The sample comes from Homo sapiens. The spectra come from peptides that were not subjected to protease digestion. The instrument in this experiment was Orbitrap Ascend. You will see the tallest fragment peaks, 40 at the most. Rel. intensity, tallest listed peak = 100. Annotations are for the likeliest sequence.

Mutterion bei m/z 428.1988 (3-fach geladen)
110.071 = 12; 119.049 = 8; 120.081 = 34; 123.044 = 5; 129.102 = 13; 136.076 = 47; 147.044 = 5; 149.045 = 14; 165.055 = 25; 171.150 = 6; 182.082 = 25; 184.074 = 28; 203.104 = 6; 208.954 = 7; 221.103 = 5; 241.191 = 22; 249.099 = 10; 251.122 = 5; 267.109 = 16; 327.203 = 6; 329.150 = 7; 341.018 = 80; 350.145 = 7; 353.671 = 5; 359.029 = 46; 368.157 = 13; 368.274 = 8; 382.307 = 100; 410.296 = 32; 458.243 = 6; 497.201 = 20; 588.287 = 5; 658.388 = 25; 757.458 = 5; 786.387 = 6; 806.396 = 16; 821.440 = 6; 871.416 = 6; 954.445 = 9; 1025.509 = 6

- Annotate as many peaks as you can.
    182.082 y1
  329.150 y2
  588.287 y4
  786.387 y6
  368.157 b3
  497.201 b4
  954.445 b8
  350.145 b3-H2O
  203.104 a2
  327.203 int PTK
  458.243 int PTKM
  110.071 H immonium
  120.081 F immonium
  136.076 Y immonium

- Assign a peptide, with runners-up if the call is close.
  TEHEPTKMFY (prob. 0.99)